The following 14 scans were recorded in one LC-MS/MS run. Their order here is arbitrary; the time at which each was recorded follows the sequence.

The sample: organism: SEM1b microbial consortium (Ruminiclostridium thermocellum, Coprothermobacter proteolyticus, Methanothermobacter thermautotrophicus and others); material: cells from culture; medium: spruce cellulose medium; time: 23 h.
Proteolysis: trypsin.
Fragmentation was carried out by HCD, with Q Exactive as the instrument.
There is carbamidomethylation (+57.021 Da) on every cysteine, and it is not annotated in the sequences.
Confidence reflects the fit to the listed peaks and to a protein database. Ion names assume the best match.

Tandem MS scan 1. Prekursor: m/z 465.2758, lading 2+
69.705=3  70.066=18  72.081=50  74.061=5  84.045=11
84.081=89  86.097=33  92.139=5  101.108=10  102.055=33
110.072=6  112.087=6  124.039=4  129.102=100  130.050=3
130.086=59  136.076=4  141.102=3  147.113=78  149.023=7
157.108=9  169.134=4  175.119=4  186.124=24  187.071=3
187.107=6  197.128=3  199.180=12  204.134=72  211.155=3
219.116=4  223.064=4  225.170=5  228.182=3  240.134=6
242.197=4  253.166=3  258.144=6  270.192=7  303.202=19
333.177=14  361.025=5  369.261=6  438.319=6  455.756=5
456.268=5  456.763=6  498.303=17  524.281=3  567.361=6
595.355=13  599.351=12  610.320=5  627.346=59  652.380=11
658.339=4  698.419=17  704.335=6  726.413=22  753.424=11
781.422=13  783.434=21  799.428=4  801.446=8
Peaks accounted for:
  72.081 imm V
  84.045 imm E-18
  84.081 imm K-17
  86.097 imm L/I
  101.108 imm K
  102.055 imm E
  112.087 imm R-17
  129.102 y1-18
  130.086 y1-17
  147.113 y1
  186.124 y2-18
  187.107 y2-17
  204.134 y2
  228.182 a2
  303.202 y3
  369.261 b3
  456.268 precursor-18^2+
  456.763 precursor-17^2+
  498.303 b4
  599.351 a5
  610.320 b5-17
  627.346 b5
  698.419 a6
  726.413 b6
  783.434 b7
Plausible peptides:
* RVIEEVGK (confidence 98%)
Eluted at 13.2 min

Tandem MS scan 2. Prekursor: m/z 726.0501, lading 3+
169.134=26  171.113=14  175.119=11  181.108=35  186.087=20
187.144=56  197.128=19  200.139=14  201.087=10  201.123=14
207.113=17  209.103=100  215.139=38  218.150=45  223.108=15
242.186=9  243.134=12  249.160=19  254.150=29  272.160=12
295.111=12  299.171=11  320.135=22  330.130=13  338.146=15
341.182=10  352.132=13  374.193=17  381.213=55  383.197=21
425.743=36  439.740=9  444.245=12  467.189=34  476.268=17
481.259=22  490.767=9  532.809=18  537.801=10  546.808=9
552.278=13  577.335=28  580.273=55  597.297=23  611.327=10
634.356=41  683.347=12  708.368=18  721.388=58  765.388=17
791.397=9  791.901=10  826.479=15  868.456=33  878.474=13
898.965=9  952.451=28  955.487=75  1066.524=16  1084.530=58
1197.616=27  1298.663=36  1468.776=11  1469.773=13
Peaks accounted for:
  169.134 PV-28 internal
  171.113 GI internal
  181.108 a2
  187.144 IT-28 internal
  197.128 PV internal
  200.139 y2-18
  201.087 AE internal
  201.123 y2-17
  209.103 b2
  215.139 IT internal
  218.150 y2
  242.186 LK internal
  243.134 EL internal
  254.150 GPV internal
  272.160 GIT internal
  320.135 b3-18
  330.130 AEE internal
  338.146 b3
  341.182 SGPV internal
  374.193 b7-18^2+
  381.213 y3
  383.197 b7^2+
  439.740 b8^2+
  467.189 b4
  481.259 b9-18^2+
  537.801 b10-18^2+
  546.808 b10^2+
  552.278 a5
  577.335 y5
  580.273 b5
  611.327 b11^2+
  634.356 y6
  708.368 b6
  721.388 y7
  765.388 b7
  791.397 b15-18^2+
  791.901 b15-18^2+ M+1
  868.456 y8
  878.474 b8
  955.487 y9
  1066.524 y10-18
  1084.530 y10
  1197.616 y11
  1298.663 y12
  1468.776 y14
  1469.773 y14 M+1
Plausible peptides:
* HAEELKGITLESFSGPVYAK (confidence 99%)
Eluted at 35.6 min

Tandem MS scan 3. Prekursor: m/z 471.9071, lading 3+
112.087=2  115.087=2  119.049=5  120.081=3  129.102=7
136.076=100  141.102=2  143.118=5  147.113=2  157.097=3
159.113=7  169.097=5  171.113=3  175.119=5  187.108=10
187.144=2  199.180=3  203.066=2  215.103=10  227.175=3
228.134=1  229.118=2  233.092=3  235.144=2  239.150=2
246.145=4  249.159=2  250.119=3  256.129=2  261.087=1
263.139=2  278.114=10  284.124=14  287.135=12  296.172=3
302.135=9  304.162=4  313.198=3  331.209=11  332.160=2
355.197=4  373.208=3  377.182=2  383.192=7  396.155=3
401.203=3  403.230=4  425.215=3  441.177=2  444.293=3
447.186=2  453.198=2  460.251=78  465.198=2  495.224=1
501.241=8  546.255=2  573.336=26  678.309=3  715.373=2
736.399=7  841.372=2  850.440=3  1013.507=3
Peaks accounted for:
  112.087 imm R-17
  129.102 GV-28 internal
  136.076 imm Y
  143.118 LG-28 internal
  157.097 GV internal
  171.113 LG internal
  187.108 a2
  203.066 DS internal
  215.103 b2
  235.144 VY-28 internal
  250.119 YN-28 internal
  263.139 VY internal
  278.114 YN internal
  284.124 b3-18
  287.135 y2-17
  302.135 b3
  304.162 y2
  313.198 GVR internal
  373.208 a4
  377.182 VYN internal
  383.192 b4-18
  401.203 b4
  403.230 y3
  441.177 YNY internal
  460.251 y4
  465.198 DSVY internal
  546.255 b5-18
  573.336 y5
  678.309 b6
  736.399 y6
  841.372 b7
  850.440 y7
  1013.507 y8
Plausible peptides:
* VDSVYNYLGVRE (confidence 99%)
Eluted at 38.9 min

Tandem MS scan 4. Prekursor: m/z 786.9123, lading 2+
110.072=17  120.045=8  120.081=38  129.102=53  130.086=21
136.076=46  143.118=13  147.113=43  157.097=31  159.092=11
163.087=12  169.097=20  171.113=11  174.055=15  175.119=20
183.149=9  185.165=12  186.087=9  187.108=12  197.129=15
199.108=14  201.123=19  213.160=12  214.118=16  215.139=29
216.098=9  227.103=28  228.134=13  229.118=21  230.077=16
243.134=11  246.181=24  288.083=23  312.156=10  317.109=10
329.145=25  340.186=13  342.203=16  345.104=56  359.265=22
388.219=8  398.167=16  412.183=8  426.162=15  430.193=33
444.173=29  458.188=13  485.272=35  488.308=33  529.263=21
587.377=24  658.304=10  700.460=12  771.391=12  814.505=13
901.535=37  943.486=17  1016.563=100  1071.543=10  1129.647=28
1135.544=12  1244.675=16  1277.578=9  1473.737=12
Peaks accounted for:
  129.102 a2
  130.086 y1-17
  147.113 y1
  157.097 b2
  185.165 IV-28 internal
  201.123 DI-28 internal
  213.160 IV internal
  214.118 b3
  215.139 EL-28 internal
  228.134 NI internal
  229.118 DI internal
  230.077 GGD internal
  243.134 EL internal
  246.181 y2
  288.083 GDD internal
  317.109 DSN internal
  329.145 b4
  342.203 IVE internal
  345.104 GGDD internal
  359.265 y3
  426.162 b5-18
  430.193 IDSN internal
  444.173 b5
  488.308 y4
  587.377 y5
  700.460 y6
  814.505 y7
  901.535 y8
  1016.563 y9
  1129.647 y10
  1244.675 y11
  1473.737 y14
Plausible peptides:
* VGGDDIDSNIVELVK (confidence 99%)
Eluted at 46.4 min

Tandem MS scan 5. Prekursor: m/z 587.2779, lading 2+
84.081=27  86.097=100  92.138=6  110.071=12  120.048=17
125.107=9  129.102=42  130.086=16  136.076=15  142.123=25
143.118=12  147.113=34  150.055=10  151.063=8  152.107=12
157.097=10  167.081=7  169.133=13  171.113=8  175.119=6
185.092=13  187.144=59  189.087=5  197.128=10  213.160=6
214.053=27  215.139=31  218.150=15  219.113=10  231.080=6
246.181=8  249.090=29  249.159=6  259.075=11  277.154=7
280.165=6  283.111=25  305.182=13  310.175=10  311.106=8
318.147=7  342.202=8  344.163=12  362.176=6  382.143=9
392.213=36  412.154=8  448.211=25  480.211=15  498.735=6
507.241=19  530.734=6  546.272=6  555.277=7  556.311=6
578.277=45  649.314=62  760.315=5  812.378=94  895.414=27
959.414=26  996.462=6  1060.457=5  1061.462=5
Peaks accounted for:
  84.081 imm K-17
  86.097 imm L/I
  129.102 y1-18
  130.086 y1-17
  136.076 imm Y
  147.113 y1
  187.144 a2
  197.128 b2-18
  215.139 b2
  218.150 y2
  231.080 TM(ox)-18 internal
  249.090 TM(ox) internal
  283.111 M(ox)Y-28 internal
  305.182 y3
  311.106 M(ox)Y internal
  344.163 b3-18
  362.176 b3
  382.143 M(ox)YA internal
  392.213 y4
  412.154 TM(ox)Y internal
  448.211 y9-64^2+
  480.211 y9^2+
  498.735 y10-64^2+
  507.241 y5
  530.734 y10^2+
  555.277 precursor-64^2+
  578.277 y6
  649.314 y7
  812.378 y8
  895.414 y9-64
  959.414 y9
  996.462 y10-64
  1060.457 y10
  1061.462 y10 M+1
Plausible peptides:
* LTM(ox)YAADSSAK (confidence 99%)
Eluted at 13.8 min

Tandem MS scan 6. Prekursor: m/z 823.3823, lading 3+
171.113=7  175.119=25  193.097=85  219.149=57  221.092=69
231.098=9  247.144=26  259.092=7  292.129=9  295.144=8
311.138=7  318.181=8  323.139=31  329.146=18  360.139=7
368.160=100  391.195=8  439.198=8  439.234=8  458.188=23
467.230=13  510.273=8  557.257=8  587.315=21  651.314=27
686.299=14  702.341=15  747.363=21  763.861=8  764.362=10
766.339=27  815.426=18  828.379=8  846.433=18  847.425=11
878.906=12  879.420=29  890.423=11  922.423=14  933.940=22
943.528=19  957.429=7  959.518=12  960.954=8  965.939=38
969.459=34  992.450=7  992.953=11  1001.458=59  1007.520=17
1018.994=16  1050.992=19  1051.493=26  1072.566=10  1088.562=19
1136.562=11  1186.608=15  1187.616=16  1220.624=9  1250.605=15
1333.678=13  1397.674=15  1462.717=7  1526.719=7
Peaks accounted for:
  171.113 VA internal
  175.119 y1
  193.097 a2
  219.149 FV-28 internal
  221.092 b2
  231.098 TE internal
  247.144 FV internal
  259.092 EE internal
  311.138 YF internal
  318.181 FVA internal
  360.139 TEE internal
  368.160 b3
  439.234 a4
  467.230 b4
  587.315 y5-64
  651.314 y5
  702.341 y6-64
  763.861 y12^2+
  764.362 y12^2+ M+1
  766.339 y6
  815.426 y7-64
  828.379 y13^2+
  878.906 y14^2+
  879.420 y7
  890.423 y15-64^2+
  922.423 y15^2+
  933.940 y16-64^2+
  957.429 y16-17^2+
  965.939 y16^2+
  969.459 y17-64^2+
  992.450 y17-18^2+
  992.953 y17-17^2+
  1001.458 y17^2+
  1007.520 y8
  1018.994 y18-64^2+
  1050.992 y18^2+
  1051.493 y18^2+ M+1
  1072.566 y9-64
  1136.562 y9
  1186.608 y10-64
  1187.616 y10-64 M+1
  1250.605 y10
  1333.678 y11-64
  1397.674 y11
  1462.717 y12-64
  1526.719 y12
Plausible peptides:
* GYFVASSTEEFNEKIDSM(ox)LER (confidence 99%)
Eluted at 40.2 min

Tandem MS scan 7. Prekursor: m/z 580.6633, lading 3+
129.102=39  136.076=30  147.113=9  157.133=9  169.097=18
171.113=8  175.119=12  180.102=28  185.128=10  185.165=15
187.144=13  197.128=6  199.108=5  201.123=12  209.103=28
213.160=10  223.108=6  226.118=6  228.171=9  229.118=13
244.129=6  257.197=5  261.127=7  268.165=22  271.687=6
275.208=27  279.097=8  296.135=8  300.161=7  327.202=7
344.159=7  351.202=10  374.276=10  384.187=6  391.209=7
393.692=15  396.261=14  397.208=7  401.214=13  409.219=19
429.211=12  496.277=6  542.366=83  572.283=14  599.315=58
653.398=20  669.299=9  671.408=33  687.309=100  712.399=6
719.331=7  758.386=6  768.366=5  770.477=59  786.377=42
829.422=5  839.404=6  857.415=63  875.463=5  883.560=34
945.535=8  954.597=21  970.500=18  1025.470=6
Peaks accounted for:
  129.102 y1-18
  136.076 imm Y
  147.113 y1
  157.133 AL-28 internal
  169.097 PA internal
  171.113 VA internal
  185.128 AL internal
  185.165 LV-28 internal
  201.123 SL internal
  209.103 b2
  213.160 LV internal
  228.171 VK internal
  229.118 VE internal
  257.197 y2-18
  268.165 PAV internal
  271.687 y5^2+
  275.208 y2
  279.097 YD internal
  296.135 b3
  327.202 y6-18^2+
  344.159 b6^2+
  374.276 y3
  391.209 b4-18
  393.692 b7^2+
  396.261 PAVK internal
  397.208 VEPA internal
  409.219 b4
  429.211 b8^2+
  542.366 y5
  572.283 b5
  653.398 y6-18
  669.299 b6-18
  671.408 y6
  687.309 b6
  758.386 a7
  768.366 b7-18
  770.477 y7
  786.377 b7
  829.422 a8
  839.404 b8-18
  857.415 b8
  883.560 y8
  954.597 y9
  970.500 b9
Plausible peptides:
* HASLYDVALVEPAVKK (confidence 99%)
Eluted at 29.8 min

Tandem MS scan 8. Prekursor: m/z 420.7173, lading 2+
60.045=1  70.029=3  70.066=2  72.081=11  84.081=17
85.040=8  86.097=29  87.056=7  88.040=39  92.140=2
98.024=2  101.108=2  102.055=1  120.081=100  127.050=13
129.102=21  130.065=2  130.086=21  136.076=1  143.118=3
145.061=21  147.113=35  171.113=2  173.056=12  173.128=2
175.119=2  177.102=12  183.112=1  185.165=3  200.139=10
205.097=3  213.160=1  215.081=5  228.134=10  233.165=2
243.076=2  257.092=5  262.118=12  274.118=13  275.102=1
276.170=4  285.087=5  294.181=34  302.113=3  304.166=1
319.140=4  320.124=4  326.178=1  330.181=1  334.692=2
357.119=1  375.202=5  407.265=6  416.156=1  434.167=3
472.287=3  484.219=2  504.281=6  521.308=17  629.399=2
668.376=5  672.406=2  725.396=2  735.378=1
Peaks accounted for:
  84.081 imm K-17
  86.097 imm L/I
  87.056 imm N
  88.040 a1
  101.108 imm K
  120.081 imm F
  129.102 y1-18
  130.086 y1-17
  145.061 a2
  147.113 y1
  173.056 b2
  177.102 GF-28 internal
  200.139 NI-28 internal
  205.097 GF internal
  228.134 NI internal
  262.118 FN internal
  276.170 y2-18
  294.181 y2
  302.113 b3-18
  319.140 GFN internal
  320.124 b3
  326.178 y5-17^2+
  334.692 y5^2+
  375.202 FNI internal
  407.265 y3
  416.156 b4-18
  434.167 b4
  504.281 y4-17
  521.308 y4
  668.376 y5
  725.396 y6
Plausible peptides:
* DGFNIFK (confidence 99%)
Eluted at 40.8 min

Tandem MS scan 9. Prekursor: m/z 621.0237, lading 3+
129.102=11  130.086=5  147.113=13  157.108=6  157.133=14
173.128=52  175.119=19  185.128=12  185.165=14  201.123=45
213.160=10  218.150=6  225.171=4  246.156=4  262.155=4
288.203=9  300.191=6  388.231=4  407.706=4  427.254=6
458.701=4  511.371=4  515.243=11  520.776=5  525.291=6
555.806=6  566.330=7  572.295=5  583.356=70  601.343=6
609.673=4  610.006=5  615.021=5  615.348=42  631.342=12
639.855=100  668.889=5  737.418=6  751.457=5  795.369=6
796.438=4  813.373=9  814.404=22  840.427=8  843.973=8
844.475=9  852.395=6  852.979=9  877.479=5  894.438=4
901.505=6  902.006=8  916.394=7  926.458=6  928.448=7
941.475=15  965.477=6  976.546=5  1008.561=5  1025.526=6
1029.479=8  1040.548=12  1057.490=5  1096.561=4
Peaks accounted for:
  157.108 y1-18
  175.119 y1
  185.165 IV-28 internal
  213.160 IV internal
  388.231 y3
  427.254 b7^2+
  525.291 y4
  555.806 b9^2+
  566.330 b5-17
  583.356 b5
  615.021 precursor-18^3+
  615.348 precursor-17^3+
  631.342 y10-17^2+
  639.855 y10^2+
  668.889 b11^2+
  737.418 b12^2+
  751.457 y6
  796.438 y13^2+
  843.973 b14^2+
  844.475 b14^2+ M+1
  852.979 y14^2+
  1008.561 y8
Plausible peptides:
* RIVVDNRQELLHVNR (confidence 99%)
Eluted at 19.4 min

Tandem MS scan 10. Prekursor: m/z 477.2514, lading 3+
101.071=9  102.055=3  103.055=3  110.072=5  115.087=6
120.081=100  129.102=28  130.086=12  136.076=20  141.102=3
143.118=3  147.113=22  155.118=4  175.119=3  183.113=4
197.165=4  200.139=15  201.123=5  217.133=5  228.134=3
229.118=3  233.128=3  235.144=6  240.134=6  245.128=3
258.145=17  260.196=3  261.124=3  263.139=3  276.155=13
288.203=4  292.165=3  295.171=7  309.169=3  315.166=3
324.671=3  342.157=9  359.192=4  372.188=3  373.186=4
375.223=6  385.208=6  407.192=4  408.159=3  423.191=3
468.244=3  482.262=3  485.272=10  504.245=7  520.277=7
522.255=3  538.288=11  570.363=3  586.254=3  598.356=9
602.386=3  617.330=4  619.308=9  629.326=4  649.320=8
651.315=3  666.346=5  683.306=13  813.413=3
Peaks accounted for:
  101.071 imm Q
  102.055 imm E
  120.081 imm F
  129.102 y1-18
  130.086 y1-17
  136.076 imm Y
  147.113 y1
  201.123 DI-28 internal
  217.133 PF-28 internal
  229.118 DI internal
  235.144 YV-28 internal
  245.128 PF internal
  258.145 y2-18
  263.139 YV internal
  276.155 y2
  292.165 b2
  309.169 b5^2+
  324.671 y5-18^2+
  373.186 PFQ internal
  375.223 y3
  407.192 b3
  520.277 b4
  538.288 y4
  617.330 b5
  649.320 y5-17
  666.346 y5
  813.413 y6
Plausible peptides:
* YKDIPFQYVEK (confidence 99%)
Eluted at 28.5 min

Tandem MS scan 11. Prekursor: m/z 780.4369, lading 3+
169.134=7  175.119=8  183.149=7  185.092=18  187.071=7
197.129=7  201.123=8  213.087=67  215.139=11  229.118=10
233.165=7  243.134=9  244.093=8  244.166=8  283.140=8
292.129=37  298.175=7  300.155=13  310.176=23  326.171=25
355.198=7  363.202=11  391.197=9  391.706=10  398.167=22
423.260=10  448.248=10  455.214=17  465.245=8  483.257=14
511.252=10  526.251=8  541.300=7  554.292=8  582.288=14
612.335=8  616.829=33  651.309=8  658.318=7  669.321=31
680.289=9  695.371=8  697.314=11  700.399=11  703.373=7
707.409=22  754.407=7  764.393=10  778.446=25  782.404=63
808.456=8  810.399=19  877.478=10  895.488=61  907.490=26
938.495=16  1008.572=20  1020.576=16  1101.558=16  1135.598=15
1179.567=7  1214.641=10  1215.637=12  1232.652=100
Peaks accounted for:
  169.134 PV-28 internal
  185.092 b2
  187.071 AD internal
  197.129 PV internal
  201.123 DI-28 internal
  213.087 PD internal
  215.139 IE-28 internal
  229.118 DI internal
  243.134 IE internal
  300.155 ADI internal
  310.176 y2
  326.171 PDI internal
  355.198 b4
  423.260 y3
  455.214 PDIE internal
  465.245 b6-18
  483.257 b6
  526.251 PDIEA internal
  554.292 b7
  616.829 y11^2+
  651.309 b8-18
  669.321 b8
  707.409 y6
  754.407 a9
  764.393 b9-18
  778.446 y7
  782.404 b9
  877.478 b10-18
  895.488 b10
  907.490 y8
  1008.572 b11
  1020.576 y9
  1135.598 y10
  1214.641 y11-18
  1215.637 y11-18 M+1
  1232.652 y11
Plausible peptides:
* SPVAGAADILLVPDIEAGNILYK (confidence 99%)
Eluted at 65.6 min

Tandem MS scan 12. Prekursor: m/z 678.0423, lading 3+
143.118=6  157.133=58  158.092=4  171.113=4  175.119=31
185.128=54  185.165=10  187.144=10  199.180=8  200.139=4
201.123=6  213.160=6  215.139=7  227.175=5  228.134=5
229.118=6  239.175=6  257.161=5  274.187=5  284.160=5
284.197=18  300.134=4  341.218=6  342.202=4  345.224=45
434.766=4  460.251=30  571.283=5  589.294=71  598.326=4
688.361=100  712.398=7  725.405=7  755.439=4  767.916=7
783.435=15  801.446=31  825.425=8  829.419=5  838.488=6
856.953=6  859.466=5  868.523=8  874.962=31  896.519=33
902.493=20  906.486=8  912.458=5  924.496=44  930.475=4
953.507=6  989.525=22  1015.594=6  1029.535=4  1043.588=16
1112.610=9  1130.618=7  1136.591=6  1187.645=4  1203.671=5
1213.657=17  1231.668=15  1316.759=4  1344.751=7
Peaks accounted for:
  143.118 AV-28 internal
  157.133 a2
  158.092 y1-17
  171.113 AV internal
  175.119 y1
  185.128 b2
  185.165 LV-28 internal
  187.144 TL-28 internal
  201.123 VE-28 internal
  213.160 LV internal
  215.139 TL internal
  229.118 VE internal
  257.161 y2-17
  274.187 y2
  284.197 b3
  342.202 LVE internal
  345.224 y3
  460.251 y4
  571.283 y5-18
  589.294 y5
  688.361 y6
  755.439 a7
  767.916 y13^2+
  783.435 b7
  801.446 y7
  825.425 y14^2+
  868.523 a8
  874.962 y15^2+
  896.519 b8
  902.493 y8
  924.496 y16^2+
  989.525 y9
  1015.594 a9
  1043.588 b9
  1112.610 b10-18
  1130.618 b10
  1136.591 y10
  1203.671 a11
  1213.657 b11-18
  1231.668 b11
  1316.759 a12
  1344.751 b12
Plausible peptides:
* ALVVDRELFSTLVEDAVR (confidence 99%)
Eluted at 57.4 min

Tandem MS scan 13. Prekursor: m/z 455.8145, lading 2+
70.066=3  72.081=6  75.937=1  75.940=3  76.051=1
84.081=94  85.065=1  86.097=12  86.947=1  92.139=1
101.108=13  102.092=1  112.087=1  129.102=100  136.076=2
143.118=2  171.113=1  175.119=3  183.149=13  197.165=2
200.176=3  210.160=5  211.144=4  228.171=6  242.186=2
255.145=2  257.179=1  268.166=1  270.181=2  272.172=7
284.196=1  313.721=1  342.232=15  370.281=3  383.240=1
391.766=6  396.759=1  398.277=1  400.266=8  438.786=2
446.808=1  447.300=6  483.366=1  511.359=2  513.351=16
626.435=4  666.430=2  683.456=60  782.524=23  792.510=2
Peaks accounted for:
  70.066 imm P
  72.081 imm V
  84.081 imm K-17
  86.097 imm L/I
  101.108 a1
  112.087 imm R-17
  143.118 GL-28 internal
  171.113 GL internal
  175.119 y1
  200.176 a2
  210.160 b2-18
  211.144 b2-17
  228.171 b2
  242.186 IK internal
  255.145 y2-17
  257.179 y4^2+
  268.166 b3-17
  270.181 VGL internal
  272.172 y2
  284.196 GLI internal
  313.721 y5^2+
  342.232 y6^2+
  370.281 a4
  383.240 y3-17
  391.766 y7^2+
  398.277 b4
  400.266 y3
  446.808 precursor-18^2+
  447.300 precursor-17^2+
  483.366 a5
  511.359 b5
  513.351 y4
  626.435 y5
  666.430 y6-17
  683.456 y6
  782.524 y7
Plausible peptides:
* KVGLIKPR (confidence 99%)
Eluted at 13.5 min

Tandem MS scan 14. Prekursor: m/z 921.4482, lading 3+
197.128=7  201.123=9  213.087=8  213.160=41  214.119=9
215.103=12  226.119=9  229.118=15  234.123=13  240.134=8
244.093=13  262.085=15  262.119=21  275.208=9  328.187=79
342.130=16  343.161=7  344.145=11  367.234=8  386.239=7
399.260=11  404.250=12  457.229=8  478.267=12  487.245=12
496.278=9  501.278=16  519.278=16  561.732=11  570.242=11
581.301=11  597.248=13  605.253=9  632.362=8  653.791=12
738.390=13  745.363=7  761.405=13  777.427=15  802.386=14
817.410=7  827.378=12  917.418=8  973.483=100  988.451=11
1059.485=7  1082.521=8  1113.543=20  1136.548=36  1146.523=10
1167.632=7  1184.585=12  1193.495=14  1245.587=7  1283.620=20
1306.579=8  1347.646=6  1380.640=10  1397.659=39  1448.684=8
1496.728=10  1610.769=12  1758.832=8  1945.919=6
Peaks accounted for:
  201.123 LD-28 internal
  213.087 PD internal
  213.160 b2
  214.119 NV internal
  215.103 DV internal
  229.118 LD internal
  234.123 NF-28 internal
  244.093 EN internal
  262.119 NF internal
  275.208 y2
  328.187 b3
  342.130 PDE internal
  343.161 VEN internal
  344.145 DVE internal
  386.239 y3-18
  404.250 y3
  457.229 LDVE internal
  487.245 y8^2+
  519.278 y4
  570.242 PDEID internal
  632.362 y5
  761.405 y6
  817.410 b7
  973.483 y8
  1136.548 y9
  1283.620 y10
  1380.640 y11-17
  1397.659 y11
  1496.728 y12
  1610.769 y13
  1945.919 y16
Plausible peptides:
* VLDVENFSTFNVNFYPDEIDEKK (confidence 99%)
Eluted at 54.5 min